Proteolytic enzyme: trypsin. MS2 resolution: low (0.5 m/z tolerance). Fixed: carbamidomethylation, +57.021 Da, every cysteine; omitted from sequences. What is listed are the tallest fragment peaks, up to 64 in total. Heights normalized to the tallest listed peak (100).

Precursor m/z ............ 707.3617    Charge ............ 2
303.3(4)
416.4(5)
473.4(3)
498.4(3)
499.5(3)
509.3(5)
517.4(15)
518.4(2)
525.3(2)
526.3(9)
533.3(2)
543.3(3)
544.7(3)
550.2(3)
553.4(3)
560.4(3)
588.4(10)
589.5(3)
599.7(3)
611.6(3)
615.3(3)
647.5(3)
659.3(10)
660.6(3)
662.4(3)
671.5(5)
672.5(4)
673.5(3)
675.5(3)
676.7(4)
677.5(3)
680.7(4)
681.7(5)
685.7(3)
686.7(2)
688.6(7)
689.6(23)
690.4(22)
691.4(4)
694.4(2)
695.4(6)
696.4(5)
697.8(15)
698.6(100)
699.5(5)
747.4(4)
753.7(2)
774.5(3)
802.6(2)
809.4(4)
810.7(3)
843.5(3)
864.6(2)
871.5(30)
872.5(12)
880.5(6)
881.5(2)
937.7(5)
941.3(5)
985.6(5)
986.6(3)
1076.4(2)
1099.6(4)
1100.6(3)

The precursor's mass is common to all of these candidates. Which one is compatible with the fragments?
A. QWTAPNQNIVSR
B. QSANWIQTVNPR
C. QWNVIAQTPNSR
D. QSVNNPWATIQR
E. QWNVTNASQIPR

Choose D, QSVNNPWATIQR. Count of matched b and y ions: 6 for A, 1 for B, 5 for C, 11 for D and 4 for E.

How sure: 99%
Assignments: {"y2": 303.3, "y3": 416.4, "y4": 517.4, "y4 isotope": 518.4, "b5-H2O": 525.3, "b5-NH3": 526.3, "b5": 543.3, "y5": 588.4, "y5 isotope": 589.5, "precursor-H2O^2+": 698.6, "y6": 774.5, "b7-NH3": 809.4, "y7": 871.5, "y7 isotope": 872.5, "b8-NH3": 880.5, "b8-NH3 isotope": 881.5, "y8": 985.6, "y8 isotope": 986.6, "y9": 1099.6, "y9 isotope": 1100.6}